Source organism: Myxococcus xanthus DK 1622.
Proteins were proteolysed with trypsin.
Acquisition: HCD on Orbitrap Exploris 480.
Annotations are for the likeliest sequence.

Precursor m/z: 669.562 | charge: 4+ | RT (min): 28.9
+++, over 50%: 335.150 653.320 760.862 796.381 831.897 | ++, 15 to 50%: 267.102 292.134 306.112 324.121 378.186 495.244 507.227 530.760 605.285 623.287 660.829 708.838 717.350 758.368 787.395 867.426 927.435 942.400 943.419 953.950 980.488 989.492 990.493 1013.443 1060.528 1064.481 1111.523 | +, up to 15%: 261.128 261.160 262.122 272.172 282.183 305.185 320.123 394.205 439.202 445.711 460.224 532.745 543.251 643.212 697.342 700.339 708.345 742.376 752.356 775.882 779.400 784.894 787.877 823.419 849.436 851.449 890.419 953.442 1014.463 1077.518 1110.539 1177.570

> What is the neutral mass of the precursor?
Result 2674.219 Da; calc: (m/z − 1.00728) × 4.

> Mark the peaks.
282.183 [b3-H2O+], 305.185 [y3+], 320.123 [internal FGD], 460.224 [b4+], 532.745 [y9++], 605.285 [b5-H2O+], 623.287 [b5+], 653.320 [y12++], 697.342 [y6+], 708.345 [y13-H2O++], 708.838 [y13-NH3++], 717.350 [y13++], 752.356 [b6-H2O+], 760.862 [y14++], 787.877 [y15-NH3++], 796.381 [y15++], 831.897 [y16++], 867.426 [y17++], 927.435 [y8+], 942.400 [b8+], 953.442 [y19++], 953.950 [y19++ iso1], 1013.443 [b9+], 1064.481 [y9+], 1111.523 [b21-H2O++], 1177.570 [y10+]

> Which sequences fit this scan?
VTVC(+57.02)YFGDAAASQGALHETFNMASK (confidence 99%)